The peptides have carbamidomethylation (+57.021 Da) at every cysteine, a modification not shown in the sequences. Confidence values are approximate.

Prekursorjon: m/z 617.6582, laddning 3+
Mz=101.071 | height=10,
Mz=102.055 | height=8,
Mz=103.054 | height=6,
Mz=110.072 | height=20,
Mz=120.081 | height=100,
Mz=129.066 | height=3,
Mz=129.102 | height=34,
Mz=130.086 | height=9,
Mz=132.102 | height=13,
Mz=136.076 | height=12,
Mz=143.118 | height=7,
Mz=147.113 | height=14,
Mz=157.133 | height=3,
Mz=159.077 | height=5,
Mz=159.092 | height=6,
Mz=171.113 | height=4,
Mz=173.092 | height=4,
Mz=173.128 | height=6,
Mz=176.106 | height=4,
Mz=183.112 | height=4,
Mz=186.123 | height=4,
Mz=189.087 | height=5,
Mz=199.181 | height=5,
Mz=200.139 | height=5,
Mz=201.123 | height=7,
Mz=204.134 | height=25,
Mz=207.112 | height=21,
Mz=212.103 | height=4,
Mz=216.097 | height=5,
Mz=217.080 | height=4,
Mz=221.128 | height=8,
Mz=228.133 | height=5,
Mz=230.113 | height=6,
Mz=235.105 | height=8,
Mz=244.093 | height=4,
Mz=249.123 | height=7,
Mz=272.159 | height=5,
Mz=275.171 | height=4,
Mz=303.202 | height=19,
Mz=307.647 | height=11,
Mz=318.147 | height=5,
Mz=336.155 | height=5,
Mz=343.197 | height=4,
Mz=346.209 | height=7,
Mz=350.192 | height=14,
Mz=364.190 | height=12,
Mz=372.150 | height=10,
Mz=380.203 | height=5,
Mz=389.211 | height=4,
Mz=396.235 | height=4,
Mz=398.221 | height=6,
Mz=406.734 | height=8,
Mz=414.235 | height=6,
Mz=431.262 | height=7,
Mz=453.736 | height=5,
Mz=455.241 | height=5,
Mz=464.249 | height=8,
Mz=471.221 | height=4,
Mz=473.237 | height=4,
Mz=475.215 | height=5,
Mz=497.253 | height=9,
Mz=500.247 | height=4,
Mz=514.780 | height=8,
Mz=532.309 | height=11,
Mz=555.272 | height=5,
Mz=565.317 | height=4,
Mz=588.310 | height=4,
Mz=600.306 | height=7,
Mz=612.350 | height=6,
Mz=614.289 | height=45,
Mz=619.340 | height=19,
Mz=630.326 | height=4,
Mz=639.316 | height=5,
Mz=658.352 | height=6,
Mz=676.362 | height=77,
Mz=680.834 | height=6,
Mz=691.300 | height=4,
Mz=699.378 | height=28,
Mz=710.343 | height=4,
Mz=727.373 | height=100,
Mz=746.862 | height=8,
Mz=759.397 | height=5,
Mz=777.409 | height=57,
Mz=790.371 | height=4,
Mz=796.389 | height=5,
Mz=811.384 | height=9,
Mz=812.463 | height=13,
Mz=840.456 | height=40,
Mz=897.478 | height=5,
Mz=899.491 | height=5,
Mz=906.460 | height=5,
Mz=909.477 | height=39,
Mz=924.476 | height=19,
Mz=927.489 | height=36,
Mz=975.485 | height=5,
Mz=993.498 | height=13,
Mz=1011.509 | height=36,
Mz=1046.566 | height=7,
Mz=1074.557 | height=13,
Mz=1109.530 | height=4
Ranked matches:
1. DERVNLLSFTGSTQVGK: 0.99
Chemical formula: C79H131N23O28 | Monoisotopic mass: 1849.9534 Da | Precursor error: -0.3 ppm | Backbone bonds with an ion: 13 of 16 | Protein: Alpha-aminoadipic semialdehyde dehydrogenase (ALDH7A1, P49419) | Location: 264-280 | Protein's organism: Homo sapiens | Measured neutral mass: 1849.953 Da
Interpreted peaks: 101.071 [immonium Q], 102.055 [immonium E], 120.081 [immonium F], 129.102 [y1-H2O], 130.086 [y1-NH3], 147.113 [y1], 159.077 [TG internal], 173.128 [LS-CO internal], 183.112 [LS-H2O internal], 186.123 [y2-H2O], 189.087 [ST internal], 200.139 [NL-CO internal], 201.123 [LS internal], 204.134 [y2], 212.103 [TQ-H2O internal], 217.080 [a2], 221.128 [FT-CO internal], 228.133 [NL internal], 230.113 [TQ internal], 249.123 [FT internal], 303.202 [y3], 307.647 [b5²⁺], 318.147 [SFT-H2O internal], 336.155 [SFT internal], 364.190 [b6²⁺], 380.203 [y8-H2O²⁺], 389.211 [y8²⁺], 414.235 [y4-NH3], 431.262 [y4], 453.736 [y9-H2O²⁺], 455.241 [b8-H2O²⁺], 464.249 [b8²⁺], 497.253 [y10-H2O²⁺], 500.247 [b4], 532.309 [y5], 588.310 [b10²⁺], 614.289 [b5], 619.340 [y6], 658.352 [y7-H2O], 676.362 [y7], 699.378 [a6], 710.343 [b6-NH3], 727.373 [b6], 759.397 [y8-H2O], 777.409 [y8], 812.463 [a7], 840.456 [b7], 899.491 [a8], 906.460 [y9-H2O], 909.477 [b8-H2O], 924.476 [y9], 927.489 [b8], 993.498 [y10-H2O], 1011.509 [y10], 1046.566 [a9], 1074.557 [b9]

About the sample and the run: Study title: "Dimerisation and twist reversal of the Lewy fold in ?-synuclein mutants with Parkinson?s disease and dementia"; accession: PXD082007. The biological source of the sample is Homo sapiens. Sample details: material: brain; extract: sarkosyl-insoluble fraction; method: label-free LC-MS/MS, Q Exactive Plus. Proteolysis was carried out with trypsin. Fragmentation = HCD.